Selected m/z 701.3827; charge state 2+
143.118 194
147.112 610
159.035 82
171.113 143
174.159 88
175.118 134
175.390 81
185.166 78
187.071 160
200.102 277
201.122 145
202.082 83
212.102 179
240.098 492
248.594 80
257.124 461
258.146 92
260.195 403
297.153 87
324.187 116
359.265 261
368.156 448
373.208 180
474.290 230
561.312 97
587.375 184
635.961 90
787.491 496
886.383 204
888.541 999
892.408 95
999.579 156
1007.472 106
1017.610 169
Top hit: EGAQQTSLLDVLK (99%)
Molecular formula: C60H104N16O22
Precursor error: -0.2 ppm
Protein's organism: Caenorhabditis elegans
Order taken from the database: E1-G2, A3-Q5, S7-L8
What each peak is: 147.112 y1 | 187.071 b2 | 200.102 int. AQ | 201.122 int. SL | 240.098 b3-H2O | 257.124 int. QQ | 260.195 y2 | 359.265 y3 | 368.156 b4-H2O | 474.290 y4 | 587.375 y5 | 787.491 y7 | 888.541 y8 | 999.579 y9-NH3

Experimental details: Material from Caenorhabditis elegans was analysed. Whole-worm lysate pulldown with biotinylated modified RNA baits; TCEP reduction, iodoacetamide alkylation, Lys-C/trypsin digestion, C18 desalting; nano RP-LC (50 cm EASY-Spray C18, 4 h gradient) on Q Exactive, DDA top-15 HCD; MaxQuant, iBAQ. Experimental condition: material: whole worm lysate, RNA bait pulldown; time: gravid adult; medium: NGM plates with E. coli HB101. The proteins underwent trypsin digestion. Spectra from Q Exactive. Processing: isotope clusters collapsed and converted to charge 1; other peaks left as measured.